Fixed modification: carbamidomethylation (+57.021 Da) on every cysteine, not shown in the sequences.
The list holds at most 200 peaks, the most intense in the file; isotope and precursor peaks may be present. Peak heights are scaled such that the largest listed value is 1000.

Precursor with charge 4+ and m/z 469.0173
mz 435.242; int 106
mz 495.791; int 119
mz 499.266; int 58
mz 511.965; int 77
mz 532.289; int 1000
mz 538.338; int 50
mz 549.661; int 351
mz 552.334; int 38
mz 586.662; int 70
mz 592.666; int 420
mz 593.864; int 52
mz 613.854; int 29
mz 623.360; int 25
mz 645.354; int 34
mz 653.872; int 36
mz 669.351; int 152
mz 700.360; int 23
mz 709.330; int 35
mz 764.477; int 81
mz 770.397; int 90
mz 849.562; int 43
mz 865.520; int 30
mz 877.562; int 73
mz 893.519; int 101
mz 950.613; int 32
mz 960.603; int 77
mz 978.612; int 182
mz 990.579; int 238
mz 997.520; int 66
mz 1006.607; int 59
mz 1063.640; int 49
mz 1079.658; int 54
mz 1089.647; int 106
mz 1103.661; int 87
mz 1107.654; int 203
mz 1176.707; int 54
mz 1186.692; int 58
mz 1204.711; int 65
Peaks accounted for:
y3 +YPR 435.24
y4 +P 532.29
y5 +H 669.35
y6 +T 770.40
y9 +GGL 997.52
y9^2+ 499.27
y12^2+ +PVI 653.87
y14^3+ +AR 511.97
y15^3+ +L 549.66
y16^3+ +E 592.67
b10 990.58
b10^2+ 495.79
b11 +L 1103.66
b11^2+ 552.33
b12 +T 1204.71
y12-NH3^2+ 645.35
b12-H2O 1186.69
a12 1176.71
Possible identities:
1) PELARPVIGGLTHPYPR (0.99)
Modified residues: none | Formula: C86H137N25O22 | Explained intensity: 69% | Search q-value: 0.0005 | Peptide ends: one end was not made by the enzyme | Stretches of unproven order: A4-R5, P6-I8, Y15-R17

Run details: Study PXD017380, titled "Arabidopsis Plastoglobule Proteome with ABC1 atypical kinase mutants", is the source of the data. Sample organism: Arabidopsis thaliana. Experimental condition: strain: Col-0; time: 2.5 weeks growth; medium: soil, 16 hour photoperiod. Protein cleavage by trypsin. Data were collected on Q Exactive.